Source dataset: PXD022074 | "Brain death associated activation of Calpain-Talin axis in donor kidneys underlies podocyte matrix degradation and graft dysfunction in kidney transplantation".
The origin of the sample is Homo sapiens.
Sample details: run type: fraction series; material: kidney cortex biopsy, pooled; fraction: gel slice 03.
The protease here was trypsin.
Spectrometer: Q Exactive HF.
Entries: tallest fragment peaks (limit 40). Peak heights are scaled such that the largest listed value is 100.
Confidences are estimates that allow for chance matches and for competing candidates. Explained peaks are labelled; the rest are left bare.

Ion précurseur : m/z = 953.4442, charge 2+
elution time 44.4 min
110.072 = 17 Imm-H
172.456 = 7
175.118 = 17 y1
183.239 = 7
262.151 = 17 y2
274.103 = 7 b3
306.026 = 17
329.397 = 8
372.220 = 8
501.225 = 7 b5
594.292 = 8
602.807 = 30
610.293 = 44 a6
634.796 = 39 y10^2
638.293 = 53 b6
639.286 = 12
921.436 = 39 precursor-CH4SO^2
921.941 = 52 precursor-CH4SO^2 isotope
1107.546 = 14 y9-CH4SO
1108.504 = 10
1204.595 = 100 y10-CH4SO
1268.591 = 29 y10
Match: DASLNHPPYM[Oxidation]PYLESR (90%)
Formula: C84H124N22O27S; Calculated mass: 1904.8727 Da; Cleavages seen: 5 of 15; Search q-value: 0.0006; Neutral mass: 1904.874 Da